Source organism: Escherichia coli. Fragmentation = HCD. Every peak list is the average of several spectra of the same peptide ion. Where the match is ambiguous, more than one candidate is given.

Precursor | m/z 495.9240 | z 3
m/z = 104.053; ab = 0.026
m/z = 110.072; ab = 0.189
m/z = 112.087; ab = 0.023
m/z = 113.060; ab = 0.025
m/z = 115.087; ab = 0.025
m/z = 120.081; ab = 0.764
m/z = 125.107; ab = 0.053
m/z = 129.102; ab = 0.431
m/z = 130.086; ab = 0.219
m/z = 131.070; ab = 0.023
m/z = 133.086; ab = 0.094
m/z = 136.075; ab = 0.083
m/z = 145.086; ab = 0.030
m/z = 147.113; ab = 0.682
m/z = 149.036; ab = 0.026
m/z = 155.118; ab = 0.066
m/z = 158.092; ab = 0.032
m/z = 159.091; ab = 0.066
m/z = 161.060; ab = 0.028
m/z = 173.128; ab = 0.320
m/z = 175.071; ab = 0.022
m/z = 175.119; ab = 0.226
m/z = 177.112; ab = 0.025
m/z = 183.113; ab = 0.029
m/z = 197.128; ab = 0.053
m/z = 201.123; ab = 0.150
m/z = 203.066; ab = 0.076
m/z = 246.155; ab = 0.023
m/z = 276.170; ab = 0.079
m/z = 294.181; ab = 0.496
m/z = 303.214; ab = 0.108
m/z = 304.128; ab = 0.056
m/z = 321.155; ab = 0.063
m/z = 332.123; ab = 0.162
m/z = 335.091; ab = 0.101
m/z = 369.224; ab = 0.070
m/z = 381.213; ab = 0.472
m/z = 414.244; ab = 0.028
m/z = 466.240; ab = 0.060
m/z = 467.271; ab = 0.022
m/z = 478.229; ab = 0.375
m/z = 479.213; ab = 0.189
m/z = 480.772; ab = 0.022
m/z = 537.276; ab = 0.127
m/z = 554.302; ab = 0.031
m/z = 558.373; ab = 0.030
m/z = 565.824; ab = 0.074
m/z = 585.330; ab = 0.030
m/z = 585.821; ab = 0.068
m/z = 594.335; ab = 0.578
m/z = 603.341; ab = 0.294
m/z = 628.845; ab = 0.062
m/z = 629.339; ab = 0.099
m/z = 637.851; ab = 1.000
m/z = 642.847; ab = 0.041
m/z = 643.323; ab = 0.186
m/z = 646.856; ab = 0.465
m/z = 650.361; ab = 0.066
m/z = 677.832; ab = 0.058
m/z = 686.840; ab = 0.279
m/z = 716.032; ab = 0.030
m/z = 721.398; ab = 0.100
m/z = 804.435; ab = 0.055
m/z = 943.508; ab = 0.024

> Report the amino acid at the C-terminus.
Arginine [R].

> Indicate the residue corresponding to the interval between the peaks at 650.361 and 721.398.
The step is 71.037; alanine (A) has residue mass 71.037 and matches it.

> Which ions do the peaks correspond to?
* 175.119 = y1 +R
* 466.240 = y3 +QY
* 537.276 = y4 +A
* 650.361 = y5 +L
* 721.398 = y6 +A
* 643.323 = y11 2+
* 686.840 = y12 2+ +S
* 201.123 = b2 +LS
* 158.092 = y1-NH3
* 321.155 = y2-NH3
* 804.435 = y7-H3PO4
* 480.772 = y8-H3PO4 2+
* 565.824 = y10-H3PO4 2+
* 594.335 = y11-H3PO4 2+
* 637.851 = y12-H3PO4 2+
* 677.832 = y12-H2O 2+
* 183.113 = b2-H2O
* 173.128 = a2
* 112.087 = imm R-NH3
* 136.075 = imm Y

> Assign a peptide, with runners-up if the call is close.
LSGGIRT[Phospho]ALAQYR
Probability: 0.99
Alternative assignments: none in contention

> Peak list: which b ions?
b2.

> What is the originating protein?
ATP synthase subunit alpha (atpA, P0ABB0), residues 389 to 401.